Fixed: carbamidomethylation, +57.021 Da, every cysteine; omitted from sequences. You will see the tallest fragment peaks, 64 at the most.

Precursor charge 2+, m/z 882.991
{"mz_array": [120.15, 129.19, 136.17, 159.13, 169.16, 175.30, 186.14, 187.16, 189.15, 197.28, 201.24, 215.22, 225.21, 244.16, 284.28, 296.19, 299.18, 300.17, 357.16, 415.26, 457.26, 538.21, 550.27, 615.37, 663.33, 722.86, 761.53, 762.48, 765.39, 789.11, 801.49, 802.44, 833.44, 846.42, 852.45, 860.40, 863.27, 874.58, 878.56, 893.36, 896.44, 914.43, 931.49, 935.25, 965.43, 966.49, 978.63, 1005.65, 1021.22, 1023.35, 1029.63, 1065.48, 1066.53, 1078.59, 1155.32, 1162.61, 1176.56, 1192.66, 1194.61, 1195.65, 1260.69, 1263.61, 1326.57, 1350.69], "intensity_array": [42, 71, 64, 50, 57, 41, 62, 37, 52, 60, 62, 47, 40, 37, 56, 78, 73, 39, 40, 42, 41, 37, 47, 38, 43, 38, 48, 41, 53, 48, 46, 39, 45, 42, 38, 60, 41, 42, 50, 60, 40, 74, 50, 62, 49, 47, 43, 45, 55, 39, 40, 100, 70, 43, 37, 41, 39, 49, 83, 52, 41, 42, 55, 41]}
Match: LSITGTYDLKSVLGQLG
ID confidence: 0.90
Mods: none; Formula: C79H133N19O26; Monoisotopic mass: 1763.9669 Da; Matched intensity: 20%; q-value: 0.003; From protein: Alpha-1-antitrypsin (SERPINA1, P01009); Protein positions: 315-331; Species: Homo sapiens; Cleavage: one end was not made by the enzyme; Order taken from the database: L1-S2, I3-T4, G5-T6, K10-Q15, L16-G17
Fragment assignments: 296.19 -> b3-H2O+, 914.43 -> y9+, 299.18 -> y3-H2O+, 136.17 -> Y immonium, 201.24 -> b2+, 189.15 -> y2+, 1192.66 -> y11+, 801.49 -> y8+, 415.26 -> b4+, 1350.69 -> y13+, 1029.63 -> y10+

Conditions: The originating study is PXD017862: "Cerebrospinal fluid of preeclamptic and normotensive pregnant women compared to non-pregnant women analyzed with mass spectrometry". The sample originates from Homo sapiens. Sample details: material: cerebrospinal fluid. Proteolytic enzyme: trypsin. Acquired on Orbitrap Fusion Lumos with HCD. Low-resolution MS/MS; allow 0.5 m/z on fragment masses.